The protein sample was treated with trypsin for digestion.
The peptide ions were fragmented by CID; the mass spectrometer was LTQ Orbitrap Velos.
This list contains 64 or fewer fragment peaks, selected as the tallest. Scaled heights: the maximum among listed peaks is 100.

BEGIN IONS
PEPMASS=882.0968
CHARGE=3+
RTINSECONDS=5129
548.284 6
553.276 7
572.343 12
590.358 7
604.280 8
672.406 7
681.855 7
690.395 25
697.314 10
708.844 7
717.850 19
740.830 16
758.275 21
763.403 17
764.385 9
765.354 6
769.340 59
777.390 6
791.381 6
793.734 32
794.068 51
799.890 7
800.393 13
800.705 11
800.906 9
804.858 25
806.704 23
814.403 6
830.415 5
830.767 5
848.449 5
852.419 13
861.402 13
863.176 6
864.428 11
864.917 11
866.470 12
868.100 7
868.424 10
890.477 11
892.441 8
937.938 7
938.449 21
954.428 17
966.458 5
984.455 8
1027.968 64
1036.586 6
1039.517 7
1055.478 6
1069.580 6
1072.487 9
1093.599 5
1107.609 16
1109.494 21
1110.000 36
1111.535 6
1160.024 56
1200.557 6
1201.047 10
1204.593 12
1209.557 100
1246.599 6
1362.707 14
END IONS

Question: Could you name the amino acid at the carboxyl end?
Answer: Arginine, i.e. R.

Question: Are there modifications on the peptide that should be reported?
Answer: No, none.

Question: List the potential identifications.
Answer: LIVTYFEGLAGSGEGEKEESFPER
Chance of being right: 99%
Lower-ranked matches: nothing close

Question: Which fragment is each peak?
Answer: 548.284 [y4] | 572.343 [b5-H2O] | 590.358 [b5] | 604.280 [y10^2] | 697.314 [y12^2] | 740.830 [y13^2] | 769.340 [y14^2] | 804.858 [y15^2] | 806.704 [y22^3] | 848.449 [b7-H2O] | 861.402 [y16^2] | 866.470 [b7] | 954.428 [y18^2] | 1027.968 [y19^2] | 1107.609 [b10] | 1109.494 [y20^2] | 1110.000 [y20^2 13C] | 1160.024 [y21^2] | 1200.557 [y22-H2O^2] | 1201.047 [y22-NH3^2] | 1209.557 [y22^2]